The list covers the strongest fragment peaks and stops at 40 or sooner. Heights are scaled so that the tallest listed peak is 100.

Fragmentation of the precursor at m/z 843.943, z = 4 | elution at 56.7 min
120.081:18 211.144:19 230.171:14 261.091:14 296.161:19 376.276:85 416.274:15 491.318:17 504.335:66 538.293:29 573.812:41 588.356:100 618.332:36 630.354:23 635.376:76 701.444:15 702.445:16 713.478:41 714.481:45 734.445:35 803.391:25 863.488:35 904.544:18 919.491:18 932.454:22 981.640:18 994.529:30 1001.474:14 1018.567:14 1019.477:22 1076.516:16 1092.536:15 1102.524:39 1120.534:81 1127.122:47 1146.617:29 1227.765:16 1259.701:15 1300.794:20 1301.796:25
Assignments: y1 +K[TMT6plex] (376.276), y2 +Q (504.335), y3 +M (635.376), y4 +V (734.445), y5 +E (863.488), y6 +M (994.529), y20++ (1127.122), b2 +[TMT6plex]-SV (416.274), b4 +SD (618.332), b7 +GQE (932.454), b9 +ST (1120.534), b8-H2O (1001.474), b9-H2O (1102.524), a9 (1092.536), internal ME (261.091), internal TPP (296.161), cleaved tag (230.171)
Potential peptides:
#1 [TMT6plex]-SVSDGQESTPPTPAPTSGIVGALMEVMQK[TMT6plex] [90%]
Explained intensity: 52%; Bonds covered: 10 of 28; Neutral mass: 3371.743 Da

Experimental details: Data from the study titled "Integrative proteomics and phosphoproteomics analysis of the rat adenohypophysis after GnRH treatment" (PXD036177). The origin of the sample is Rattus norvegicus. Sample conditions: material: adenohypophysis; multiplexed conditions: negative control and GnRH (gonadorelin) treated. Protease used: trypsin. The measurements used Q Exactive HF as the mass spectrometer and HCD for fragmentation.